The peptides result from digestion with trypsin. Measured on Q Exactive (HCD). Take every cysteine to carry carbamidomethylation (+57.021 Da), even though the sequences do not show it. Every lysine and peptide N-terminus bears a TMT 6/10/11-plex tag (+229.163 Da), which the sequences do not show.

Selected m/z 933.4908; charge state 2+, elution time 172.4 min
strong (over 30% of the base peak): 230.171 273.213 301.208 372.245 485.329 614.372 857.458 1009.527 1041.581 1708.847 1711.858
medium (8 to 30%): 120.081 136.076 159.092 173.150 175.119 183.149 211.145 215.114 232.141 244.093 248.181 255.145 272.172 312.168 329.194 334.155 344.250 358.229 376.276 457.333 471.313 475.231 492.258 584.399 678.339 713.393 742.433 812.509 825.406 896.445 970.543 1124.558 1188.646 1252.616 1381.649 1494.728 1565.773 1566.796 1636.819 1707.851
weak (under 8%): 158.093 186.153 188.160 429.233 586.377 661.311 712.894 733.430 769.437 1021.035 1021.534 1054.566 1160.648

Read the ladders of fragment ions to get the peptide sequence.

Converting the precursor at m/z 933.4908 (2+) to neutral mass gives 1864.967 Da.

y ladder, starting at 19.018 for water plus a proton, read from the C-terminus:
y1 175.119: +156.101 = R
y2 272.172: +97.053 = P
y3 329.194: +57.022 = G
y4 492.258: +163.064 = Y
y5 678.339: +186.081 = W
y6 825.406: +147.067 = F
y7 896.445: +71.039 = A
y8 1009.527: +113.082 = L/I
y9 1124.558: +115.031 = D
y10 1252.616: +128.058 = Q
y11 1381.649: +129.033 = E
y12 1494.728: +113.079 = L/I
y13 1565.773: +71.045 = A
Final y -> MH+: 300.20 = A with the terminal +229.16

b series, N-terminal end first, starting from the mass of a proton (1.007):
b1 301.208: +300.201 = A with the terminal +229.16
b2 372.245: +71.037 = A
b3 485.329: +113.084 = L/I
b4 614.372: +129.043 = E
b5 742.433: +128.061 = Q
b6 857.458: +115.025 = D
b7 970.543: +113.085 = L/I
b8 1041.581: +71.038 = A
b9 1188.646: +147.065 = F

Sequence matched: AALEQDLAFWYGPR (theoretical mass 1864.967 Da). Note that the steps do not separate L from I.

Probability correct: 0.99
Ion assignments: 120.081 -> immonium F, 136.076 -> immonium Y, 158.093 -> y1-NH3, 159.092 -> immonium W, 175.119 -> y1, 230.171 -> intact tag, 244.093 -> QD internal, 255.145 -> y2-NH3, 272.172 -> y2, 273.213 -> a1, 301.208 -> b1, 312.168 -> y3-NH3, 329.194 -> y3, 334.155 -> FW internal, 344.250 -> a2, 372.245 -> b2, 457.333 -> a3, 475.231 -> y4-NH3, 485.329 -> b3, 492.258 -> y4, 586.377 -> a4, 614.372 -> b4, 661.311 -> y5-NH3, 678.339 -> y5, 742.433 -> b5, 825.406 -> y6, 857.458 -> b6, 896.445 -> y7, 970.543 -> b7, 1009.527 -> y8, 1041.581 -> b8, 1124.558 -> y9, 1160.648 -> a9, 1188.646 -> b9, 1252.616 -> y10, 1381.649 -> y11, 1494.728 -> y12, 1565.773 -> y13